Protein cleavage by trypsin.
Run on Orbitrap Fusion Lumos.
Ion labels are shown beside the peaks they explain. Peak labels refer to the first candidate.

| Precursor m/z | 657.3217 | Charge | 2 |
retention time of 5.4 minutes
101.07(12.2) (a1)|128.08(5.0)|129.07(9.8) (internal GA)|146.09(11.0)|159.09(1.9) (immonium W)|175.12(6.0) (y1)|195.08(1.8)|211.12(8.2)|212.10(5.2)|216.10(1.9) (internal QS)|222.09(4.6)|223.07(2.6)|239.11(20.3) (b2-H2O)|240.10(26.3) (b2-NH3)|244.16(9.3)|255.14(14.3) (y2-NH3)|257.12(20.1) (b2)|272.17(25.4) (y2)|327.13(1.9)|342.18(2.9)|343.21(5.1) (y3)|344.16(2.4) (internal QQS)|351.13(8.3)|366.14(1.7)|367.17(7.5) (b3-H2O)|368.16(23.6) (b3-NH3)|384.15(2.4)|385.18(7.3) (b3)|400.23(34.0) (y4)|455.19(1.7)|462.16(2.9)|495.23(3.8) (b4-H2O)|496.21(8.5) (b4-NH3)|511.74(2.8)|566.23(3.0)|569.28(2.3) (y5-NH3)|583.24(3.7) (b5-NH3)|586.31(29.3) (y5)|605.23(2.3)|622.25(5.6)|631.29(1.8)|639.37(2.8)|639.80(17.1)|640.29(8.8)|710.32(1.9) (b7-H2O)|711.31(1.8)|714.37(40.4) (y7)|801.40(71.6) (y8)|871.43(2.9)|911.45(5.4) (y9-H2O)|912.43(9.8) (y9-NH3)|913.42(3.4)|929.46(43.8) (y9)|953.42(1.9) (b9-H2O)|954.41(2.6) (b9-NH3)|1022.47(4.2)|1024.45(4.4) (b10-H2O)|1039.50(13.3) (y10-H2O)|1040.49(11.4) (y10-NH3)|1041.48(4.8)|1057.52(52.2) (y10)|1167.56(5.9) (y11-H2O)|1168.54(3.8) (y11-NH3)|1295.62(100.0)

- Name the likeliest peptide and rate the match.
  QQQQSGAWGAPR [99%]

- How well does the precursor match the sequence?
  Expected m/z 657.3209; deviation +1.2 ppm.

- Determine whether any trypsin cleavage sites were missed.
  It has none.

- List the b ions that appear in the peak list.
  b2 and b3.

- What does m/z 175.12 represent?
  The m/z 175.12 peak is y1, meaning the last residue (R), charge 1+.